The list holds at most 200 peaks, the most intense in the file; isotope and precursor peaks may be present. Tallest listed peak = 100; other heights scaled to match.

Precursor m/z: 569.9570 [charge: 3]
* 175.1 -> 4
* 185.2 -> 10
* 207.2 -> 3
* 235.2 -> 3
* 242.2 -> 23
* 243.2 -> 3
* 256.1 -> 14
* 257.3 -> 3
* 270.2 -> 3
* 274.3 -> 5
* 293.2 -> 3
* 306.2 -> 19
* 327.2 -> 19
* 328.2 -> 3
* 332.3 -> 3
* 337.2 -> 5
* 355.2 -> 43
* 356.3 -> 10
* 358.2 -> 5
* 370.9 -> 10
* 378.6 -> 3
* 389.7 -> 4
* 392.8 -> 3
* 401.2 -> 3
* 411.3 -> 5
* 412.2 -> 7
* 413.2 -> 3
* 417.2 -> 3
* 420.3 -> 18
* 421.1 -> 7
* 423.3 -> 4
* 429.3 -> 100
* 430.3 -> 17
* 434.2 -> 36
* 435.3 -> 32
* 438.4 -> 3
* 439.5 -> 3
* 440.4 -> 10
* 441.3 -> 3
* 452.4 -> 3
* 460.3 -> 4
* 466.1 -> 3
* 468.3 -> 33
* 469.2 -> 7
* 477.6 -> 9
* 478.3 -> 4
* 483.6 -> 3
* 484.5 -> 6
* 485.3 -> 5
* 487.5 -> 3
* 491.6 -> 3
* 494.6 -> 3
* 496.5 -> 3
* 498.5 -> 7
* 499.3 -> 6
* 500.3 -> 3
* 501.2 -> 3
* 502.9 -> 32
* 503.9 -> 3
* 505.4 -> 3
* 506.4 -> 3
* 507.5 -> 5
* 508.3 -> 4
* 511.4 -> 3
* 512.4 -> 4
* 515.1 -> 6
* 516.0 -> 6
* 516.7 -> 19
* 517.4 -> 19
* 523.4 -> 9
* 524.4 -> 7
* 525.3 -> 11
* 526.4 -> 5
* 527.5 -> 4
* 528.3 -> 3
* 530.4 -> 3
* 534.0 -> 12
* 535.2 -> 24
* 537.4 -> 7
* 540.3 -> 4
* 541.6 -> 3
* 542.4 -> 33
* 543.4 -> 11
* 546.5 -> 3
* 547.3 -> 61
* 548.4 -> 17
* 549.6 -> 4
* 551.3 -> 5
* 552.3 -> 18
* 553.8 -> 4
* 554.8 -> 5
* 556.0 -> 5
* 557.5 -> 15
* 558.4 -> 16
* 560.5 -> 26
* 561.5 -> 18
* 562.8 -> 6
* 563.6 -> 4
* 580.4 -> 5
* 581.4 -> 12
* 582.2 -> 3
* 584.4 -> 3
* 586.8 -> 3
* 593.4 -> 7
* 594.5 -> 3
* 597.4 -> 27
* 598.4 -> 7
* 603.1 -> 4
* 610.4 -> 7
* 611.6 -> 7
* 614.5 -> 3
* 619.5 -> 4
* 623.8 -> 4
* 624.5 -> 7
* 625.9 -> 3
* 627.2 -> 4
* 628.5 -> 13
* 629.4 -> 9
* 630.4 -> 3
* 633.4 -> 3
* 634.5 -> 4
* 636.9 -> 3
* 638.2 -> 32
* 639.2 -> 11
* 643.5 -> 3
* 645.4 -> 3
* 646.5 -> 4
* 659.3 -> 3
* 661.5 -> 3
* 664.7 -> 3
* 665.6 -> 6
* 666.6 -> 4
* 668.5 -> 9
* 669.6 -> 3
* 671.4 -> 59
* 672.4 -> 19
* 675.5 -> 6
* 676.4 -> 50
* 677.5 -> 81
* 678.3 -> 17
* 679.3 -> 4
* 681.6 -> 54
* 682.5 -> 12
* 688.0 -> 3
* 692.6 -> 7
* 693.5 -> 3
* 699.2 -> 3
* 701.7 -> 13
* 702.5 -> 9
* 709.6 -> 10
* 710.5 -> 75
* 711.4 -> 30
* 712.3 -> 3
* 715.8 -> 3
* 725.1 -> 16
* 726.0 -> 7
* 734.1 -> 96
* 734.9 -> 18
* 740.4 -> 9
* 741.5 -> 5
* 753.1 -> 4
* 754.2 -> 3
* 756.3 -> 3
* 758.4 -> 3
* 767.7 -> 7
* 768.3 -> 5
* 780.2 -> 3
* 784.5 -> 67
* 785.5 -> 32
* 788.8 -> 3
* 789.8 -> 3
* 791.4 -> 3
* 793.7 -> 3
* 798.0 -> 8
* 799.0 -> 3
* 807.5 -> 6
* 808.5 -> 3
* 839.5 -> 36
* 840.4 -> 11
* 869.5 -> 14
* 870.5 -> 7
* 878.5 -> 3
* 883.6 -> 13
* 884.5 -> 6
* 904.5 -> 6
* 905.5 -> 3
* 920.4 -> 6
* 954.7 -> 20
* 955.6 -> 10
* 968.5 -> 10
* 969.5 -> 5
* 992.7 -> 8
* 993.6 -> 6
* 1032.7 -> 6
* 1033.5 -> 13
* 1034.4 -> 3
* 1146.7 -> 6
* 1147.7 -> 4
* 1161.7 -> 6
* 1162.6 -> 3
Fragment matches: 175.1 (y1 +R), 306.2 (y2 +M), 434.2 (y3 +Q), 547.3 (y4 +L), 676.4 (y5 +E), 839.5 (y6 +Y), 420.3 (y6++), 968.5 (y7 +E), 677.5 (y11++), 734.1 (y12++ +L), 798.0 (y13++ +K), 242.2 (b2 +LK), 355.2 (b3 +L), 452.4 (b4 +P), 523.4 (b5 +A), 580.4 (b6 +G), 740.4 (b7 +C[Carbamidomethyl]), 370.9 (b7++), 869.5 (b8 +E), 516.7 (b9++ +Y), 581.4 (b10++ +E), 638.2 (b11++ +L), 701.7 (b12++ +Q), 327.2 (a3), 356.3 (b3 13C), 548.4 (y4 13C), 741.5 (b7 13C), 840.4 (y6 13C), 870.5 (b8 13C), 969.5 (y7 13C)
Interpretation: LKLPAGC[Carbamidomethyl]EYELQMR
Confidence in the match: 99%
Mods: carbamidomethylation on C7 | Chemical formula: C74H122N20O22S2 | Calculated mass: 1706.8484 Da | Precursor mass error: +0.5 ppm | Intensity explained: 31% | Bonds covered: 13 of 13 | Observed mass: 1706.849 Da

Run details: The sample derives from Chlamydomonas reinhardtii. Experimental condition: run type: fraction series; strain: UTEX 2337 (cell wall-less); material: whole cells; extract: nuclear extract (CelLytic PN kit); method: size exclusion fractionation (BioSep-SEC-s4000), Orbitrap Fusion; fraction: 27. enzyme=trypsin. Fragments were measured at unit resolution, so match them within 0.5 m/z.